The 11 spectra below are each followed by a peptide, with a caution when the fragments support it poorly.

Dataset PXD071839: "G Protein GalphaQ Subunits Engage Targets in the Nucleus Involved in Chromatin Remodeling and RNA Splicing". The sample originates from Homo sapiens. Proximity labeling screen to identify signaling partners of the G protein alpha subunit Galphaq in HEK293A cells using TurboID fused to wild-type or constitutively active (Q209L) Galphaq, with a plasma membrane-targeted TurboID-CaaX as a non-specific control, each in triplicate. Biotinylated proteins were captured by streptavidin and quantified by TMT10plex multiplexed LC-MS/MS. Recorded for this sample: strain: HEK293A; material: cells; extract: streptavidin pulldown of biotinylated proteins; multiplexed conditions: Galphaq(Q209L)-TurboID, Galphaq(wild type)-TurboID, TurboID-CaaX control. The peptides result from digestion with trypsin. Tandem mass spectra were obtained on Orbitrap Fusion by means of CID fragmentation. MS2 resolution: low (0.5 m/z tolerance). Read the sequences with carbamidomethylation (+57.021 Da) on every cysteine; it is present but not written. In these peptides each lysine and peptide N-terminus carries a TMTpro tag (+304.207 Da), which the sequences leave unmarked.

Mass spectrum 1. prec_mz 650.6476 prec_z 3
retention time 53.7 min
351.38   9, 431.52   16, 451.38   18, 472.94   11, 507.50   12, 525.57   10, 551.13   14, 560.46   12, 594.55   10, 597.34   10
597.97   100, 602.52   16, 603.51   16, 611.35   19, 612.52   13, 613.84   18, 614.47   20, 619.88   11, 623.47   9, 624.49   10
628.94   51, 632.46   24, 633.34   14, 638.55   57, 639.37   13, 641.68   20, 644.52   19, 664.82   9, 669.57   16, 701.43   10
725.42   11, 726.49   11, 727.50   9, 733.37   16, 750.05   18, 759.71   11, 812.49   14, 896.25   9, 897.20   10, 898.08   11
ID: CHVCTSSSNCK with an M+2 precursor
Match confidence: 80%
Runners-up: CHVCTSSSN[Deamidated]CK with an M+1 precursor (15%)
Species: Homo sapiens; Observed mass: 1948.921 Da (M+2 peak)
Fragment annotation (best match):
611.35  y2
451.38  y1
669.57  b9++
602.52  b2
431.52  b4++
812.49  y4
472.94  b5-H2O++
725.42  y3
525.57  b6++
701.43  b3
624.49  y8++
351.38  b3++

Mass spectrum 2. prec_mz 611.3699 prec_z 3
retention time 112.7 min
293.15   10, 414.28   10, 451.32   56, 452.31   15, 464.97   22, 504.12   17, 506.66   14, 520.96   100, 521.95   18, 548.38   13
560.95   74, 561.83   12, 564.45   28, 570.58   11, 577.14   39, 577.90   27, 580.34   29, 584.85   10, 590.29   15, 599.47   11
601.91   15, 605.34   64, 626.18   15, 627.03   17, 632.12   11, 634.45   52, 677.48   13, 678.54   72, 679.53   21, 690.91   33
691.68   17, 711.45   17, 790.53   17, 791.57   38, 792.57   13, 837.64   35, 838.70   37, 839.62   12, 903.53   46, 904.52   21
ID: NEEILHLNLK with an M+1 precursor
Match confidence: 98%
Runners-up: nothing close
Intensity explained: 55%; Species: Homo sapiens; Observed mass: 1831.088 Da (M+1 peak)
Fragment annotation:
520.96  b6++
678.54  y3
605.34  prec-H2O+++
451.32  y1
634.45  b8++
903.53  b5
791.57  y4
690.91  b9++
564.45  y2
464.97  y5++
679.53  y3 isotope
904.52  b5 isotope
790.53  b4
792.57  y4 isotope
677.48  b3
548.38  b2

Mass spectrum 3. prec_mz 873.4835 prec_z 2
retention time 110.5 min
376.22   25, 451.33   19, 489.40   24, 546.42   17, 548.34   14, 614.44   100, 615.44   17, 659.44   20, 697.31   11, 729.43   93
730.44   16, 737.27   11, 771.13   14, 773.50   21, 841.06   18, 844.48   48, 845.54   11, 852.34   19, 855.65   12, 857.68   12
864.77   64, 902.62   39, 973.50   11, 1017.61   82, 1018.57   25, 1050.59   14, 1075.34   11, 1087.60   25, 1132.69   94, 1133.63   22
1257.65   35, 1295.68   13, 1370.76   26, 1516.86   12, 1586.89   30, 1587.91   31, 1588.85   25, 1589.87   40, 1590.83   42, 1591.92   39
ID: ALGLNEN[Deamidated]DYK
Match confidence: 99%
Runners-up: nothing close
Intensity explained: 70%; Species: Homo sapiens; Observed mass: 1744.952 Da
Fragment annotation:
614.44  y2
1132.69  b8
729.43  y3
1017.61  b7
864.77  prec-H2O++
844.48  y4
902.62  b6
1257.65  y8
1370.76  y9
1018.57  b7 isotope
376.22  b1
1087.60  y6
489.40  b2
1133.63  b8 isotope
773.50  b5
659.44  b4
451.33  y1
546.42  b3
615.44  y2 isotope
730.44  y3 isotope
1295.68  b9
845.54  y4 isotope
973.50  y5

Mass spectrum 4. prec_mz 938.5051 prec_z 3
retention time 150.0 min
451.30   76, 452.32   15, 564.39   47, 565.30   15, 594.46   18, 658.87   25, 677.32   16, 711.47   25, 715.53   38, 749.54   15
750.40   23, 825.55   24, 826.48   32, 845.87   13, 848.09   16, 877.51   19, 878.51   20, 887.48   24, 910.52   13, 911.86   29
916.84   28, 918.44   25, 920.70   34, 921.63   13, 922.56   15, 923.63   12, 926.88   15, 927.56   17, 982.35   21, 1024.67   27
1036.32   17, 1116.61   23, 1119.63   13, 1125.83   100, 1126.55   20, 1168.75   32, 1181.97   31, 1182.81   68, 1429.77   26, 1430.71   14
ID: STAISLFYELSEN[Deamidated]DLNFIK
Match confidence: 55%
Runners-up: STAISLFYELSENDLN[Deamidated]FIK (35%)
Species: Homo sapiens; Observed mass: 2812.493 Da
Fragment annotation (best match):
1125.83  y16++ or b17++
451.30  y1
564.39  y2
715.53  b10++
920.70  y5-H2O
1168.75  y7
1181.97  b18++
1024.67  b7
1429.77  b10
658.87  b9++
711.47  y3
825.55  y4
1116.61  b17-H2O++ or y16-H2O++
877.51  b6
594.46  b8++
677.32  b4
749.54  y10++
565.30  y2 isotope
452.32  y1 isotope
1430.71  b10 isotope
921.63  y5-H2O isotope

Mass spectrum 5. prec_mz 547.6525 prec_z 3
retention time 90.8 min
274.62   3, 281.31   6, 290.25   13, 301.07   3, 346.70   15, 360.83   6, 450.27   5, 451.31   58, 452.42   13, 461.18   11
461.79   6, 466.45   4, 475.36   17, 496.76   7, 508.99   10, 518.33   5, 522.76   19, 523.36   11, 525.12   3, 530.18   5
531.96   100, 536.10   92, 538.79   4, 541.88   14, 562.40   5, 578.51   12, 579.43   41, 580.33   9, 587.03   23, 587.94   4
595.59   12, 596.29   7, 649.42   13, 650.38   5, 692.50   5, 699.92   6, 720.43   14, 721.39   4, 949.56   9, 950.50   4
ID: AAAMANN[Deamidated]LQK
Match confidence: 60%
Runners-up: AAAMAN[Deamidated]NLQK (40%)
Species: Homo sapiens; Observed mass: 1639.936 Da
Fragment annotation (best match):
531.96  b8++
451.31  y1
579.43  y2
587.03  b9-H2O++
522.76  b8-H2O++
475.36  b7++
346.70  y3++
541.88  prec-H2O+++
720.43  b5
452.42  y1 isotope
290.25  y2++
649.42  b4
461.18  y5++
949.56  b7
580.33  y2 isotope
496.76  y6++
360.83  b5++
650.38  b4 isotope
518.33  b3
692.50  y3
721.39  b5 isotope
950.50  b7 isotope
466.45  b7-H2O++

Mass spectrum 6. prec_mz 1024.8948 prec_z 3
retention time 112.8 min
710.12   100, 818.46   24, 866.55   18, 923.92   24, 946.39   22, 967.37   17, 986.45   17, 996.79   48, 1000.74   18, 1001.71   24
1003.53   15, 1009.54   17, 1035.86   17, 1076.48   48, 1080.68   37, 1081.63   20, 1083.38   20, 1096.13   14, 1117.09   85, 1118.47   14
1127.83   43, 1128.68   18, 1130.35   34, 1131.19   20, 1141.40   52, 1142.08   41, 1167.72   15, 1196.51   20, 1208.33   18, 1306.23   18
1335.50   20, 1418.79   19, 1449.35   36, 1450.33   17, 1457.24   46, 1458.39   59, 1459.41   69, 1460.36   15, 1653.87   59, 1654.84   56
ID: GSSGPQPAKPCSGATPTPLLLVGDR with an M+1 precursor
Match confidence: 90%
Runners-up: nothing close
Intensity explained: 38%; Species: Homo sapiens; Observed mass: 3071.663 Da (M+1 peak)
Fragment annotation:
710.12  b9++
1653.87  y16
1654.84  y16 isotope
996.79  b15++
1127.83  y19++
1080.68  y10
1449.35  b24++
818.46  b6
946.39  b14++
1081.63  y10 isotope
1418.79  b9
986.45  b8

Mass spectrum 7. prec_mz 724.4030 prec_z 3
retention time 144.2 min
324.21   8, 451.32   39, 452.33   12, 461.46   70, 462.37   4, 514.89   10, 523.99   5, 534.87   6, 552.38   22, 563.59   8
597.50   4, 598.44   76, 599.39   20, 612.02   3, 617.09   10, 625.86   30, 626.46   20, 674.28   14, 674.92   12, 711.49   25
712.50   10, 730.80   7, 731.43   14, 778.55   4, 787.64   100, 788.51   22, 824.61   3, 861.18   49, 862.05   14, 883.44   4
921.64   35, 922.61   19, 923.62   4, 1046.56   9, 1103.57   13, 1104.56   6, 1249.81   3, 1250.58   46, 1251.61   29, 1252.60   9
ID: EFSNTYGFPIIFK
Match confidence: 99%
Runners-up: nothing close
Intensity explained: 85%; Species: Homo sapiens; Observed mass: 2170.187 Da
Fragment annotation:
787.64  b11++
598.44  y2
461.46  y5++
861.18  b12++
1250.58  b8
451.32  y1
921.64  y5
625.86  b8++
1251.61  b8 isotope
711.49  y3
552.38  b7++
599.39  y2 isotope
922.61  y5 isotope
674.28  b9++
1103.57  b7
452.33  y1 isotope
617.09  b8-H2O++
712.50  y3 isotope
514.89  b6-H2O++
1046.56  b6
563.59  y7++
730.80  b10++
534.87  y6++
1104.56  b7 isotope
523.99  b6++
883.44  b5
778.55  b11-H2O++
824.61  y4

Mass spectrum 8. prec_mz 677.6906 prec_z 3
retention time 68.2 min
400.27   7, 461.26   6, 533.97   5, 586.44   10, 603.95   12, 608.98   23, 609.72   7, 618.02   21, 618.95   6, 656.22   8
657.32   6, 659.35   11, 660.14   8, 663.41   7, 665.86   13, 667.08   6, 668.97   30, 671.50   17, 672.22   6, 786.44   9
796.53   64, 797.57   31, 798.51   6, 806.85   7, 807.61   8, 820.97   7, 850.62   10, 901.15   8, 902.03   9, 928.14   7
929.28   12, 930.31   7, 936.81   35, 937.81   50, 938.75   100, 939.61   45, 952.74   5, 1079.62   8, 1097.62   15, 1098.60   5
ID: SQSSGSSATHPISVPGAR with an M+1 precursor
Match confidence: 75%
Runners-up: nothing close
Observed mass: 2030.050 Da (M+1 peak)
Fragment annotation:
796.53  y8
797.57  y8 isotope
668.97  y14++
608.98  b10-H2O++
618.02  b10++
671.50  prec-H2O+++
1097.62  b9
586.44  y6
1079.62  b9-H2O
400.27  y4
1098.60  b9 isotope

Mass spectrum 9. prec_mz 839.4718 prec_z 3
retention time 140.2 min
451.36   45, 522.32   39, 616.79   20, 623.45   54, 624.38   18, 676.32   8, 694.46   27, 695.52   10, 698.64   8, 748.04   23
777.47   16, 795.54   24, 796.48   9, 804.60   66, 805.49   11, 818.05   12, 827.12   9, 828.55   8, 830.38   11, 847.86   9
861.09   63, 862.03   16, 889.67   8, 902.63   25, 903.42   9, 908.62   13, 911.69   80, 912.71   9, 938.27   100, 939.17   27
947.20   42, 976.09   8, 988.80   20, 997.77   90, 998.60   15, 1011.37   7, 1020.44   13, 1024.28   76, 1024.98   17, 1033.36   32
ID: RDAMELPDYVLLTATAK with an M+1 precursor
Match confidence: 99%
Runners-up: nothing close
Intensity explained: 84%; Species: Homo sapiens; Observed mass: 2515.394 Da (M+1 peak)
Fragment annotation:
938.27  b14-H2O++
997.77  b15++
911.69  b13++
1024.28  b16-H2O++
804.60  b11++
861.09  b12++
623.45  y3
451.36  y1
947.20  b14++
522.32  y2
1033.36  b16++
694.46  y4
902.63  b13-H2O++
795.54  y5
748.04  b10++
988.80  b15-H2O++
616.79  b8++
624.38  y3 isotope
777.47  y5-H2O
908.62  y6
1020.44  b6
695.52  y4 isotope
796.48  y5 isotope
698.64  b9++
889.67  b5-H2O

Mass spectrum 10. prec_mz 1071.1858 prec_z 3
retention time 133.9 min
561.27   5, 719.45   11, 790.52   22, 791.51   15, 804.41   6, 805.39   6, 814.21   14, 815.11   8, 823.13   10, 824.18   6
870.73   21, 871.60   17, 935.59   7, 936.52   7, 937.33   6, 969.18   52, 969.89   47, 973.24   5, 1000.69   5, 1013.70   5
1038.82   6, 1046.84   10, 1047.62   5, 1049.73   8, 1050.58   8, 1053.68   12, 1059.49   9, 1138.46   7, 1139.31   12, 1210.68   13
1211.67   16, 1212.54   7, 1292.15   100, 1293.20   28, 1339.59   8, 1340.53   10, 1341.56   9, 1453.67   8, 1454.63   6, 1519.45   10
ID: DISVAPLNADDQTLLEQM[Oxidation]MDQ[Deamidated]DDGVR with an M+1 precursor
Match confidence: 25%
Runners-up: DISVAPLNADDQTLLEQM[Oxidation]MDQDDGVR with an M+2 precursor (20%); DISVAPLNADDQTLLEQ[Deamidated]M[Oxidation]MDQDDGVR with an M+1 precursor (15%); DISVAPLN[Deamidated]ADDQTLLEQM[Oxidation]MDQDDGVR with an M+1 precursor (15%)
Observed mass: 3210.536 Da (M+1 peak)
Fragment annotation (best match):
790.52  b5
870.73  b14-H2O++
814.21  b13-H2O++
719.45  b4
1340.53  y11
823.13  b13++
1341.56  y11 isotope
1339.59  y24++
1453.67  y12
936.52  y8
1454.63  y12 isotope
1000.69  b7
561.27  y5
1013.70  y17++

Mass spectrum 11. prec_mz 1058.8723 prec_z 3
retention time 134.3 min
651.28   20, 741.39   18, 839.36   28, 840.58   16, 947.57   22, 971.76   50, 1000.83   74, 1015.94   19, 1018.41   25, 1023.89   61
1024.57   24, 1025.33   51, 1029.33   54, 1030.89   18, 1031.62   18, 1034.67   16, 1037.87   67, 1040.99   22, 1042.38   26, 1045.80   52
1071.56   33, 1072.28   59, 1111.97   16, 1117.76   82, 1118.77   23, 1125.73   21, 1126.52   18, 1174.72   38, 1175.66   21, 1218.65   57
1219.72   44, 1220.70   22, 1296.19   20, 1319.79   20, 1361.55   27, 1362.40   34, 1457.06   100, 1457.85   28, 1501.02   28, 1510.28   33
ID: ETAAAAAGAVGPPGSWGAEPSSPAFEQLSR with an M+1 precursor
Match confidence: 60%
Runners-up: nothing close
Observed mass: 3173.595 Da (M+1 peak)
Fragment annotation:
1457.06  b28++
1117.76  b10
1000.83  y19++
1218.65  y11
1029.33  y20++
1219.72  y11 isotope
1174.72  b11
1118.77  b10 isotope
947.57  y8 or b8
1175.66  b11 isotope
1034.67  y9